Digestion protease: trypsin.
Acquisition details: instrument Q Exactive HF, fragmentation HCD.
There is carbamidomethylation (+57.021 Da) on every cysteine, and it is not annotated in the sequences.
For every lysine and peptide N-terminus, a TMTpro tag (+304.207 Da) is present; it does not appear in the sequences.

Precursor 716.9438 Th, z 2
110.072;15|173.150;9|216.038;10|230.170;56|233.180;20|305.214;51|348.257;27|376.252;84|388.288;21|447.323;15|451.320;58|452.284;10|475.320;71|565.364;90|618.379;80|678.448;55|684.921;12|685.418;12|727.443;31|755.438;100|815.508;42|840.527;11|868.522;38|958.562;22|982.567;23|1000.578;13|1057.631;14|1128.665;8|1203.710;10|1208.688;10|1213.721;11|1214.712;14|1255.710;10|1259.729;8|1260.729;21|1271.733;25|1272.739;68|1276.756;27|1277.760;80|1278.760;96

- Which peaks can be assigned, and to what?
  imm(H) 110.072, cleaved tag 305.214, a1 348.257, b1 376.252, a2 447.323, y1 451.320, b2 475.320, y2 565.364, b3 618.379, y3 678.448, a4 727.443, b4 755.438, y4 815.508, a5 840.527, b5 868.522, y5 958.562, b6 982.567, y6 1057.631

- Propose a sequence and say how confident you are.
  AVE(me)HINK
Confidence in the match: 90%

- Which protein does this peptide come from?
  Alpha-enolase (ENO1, P06733), residues 65 to 71.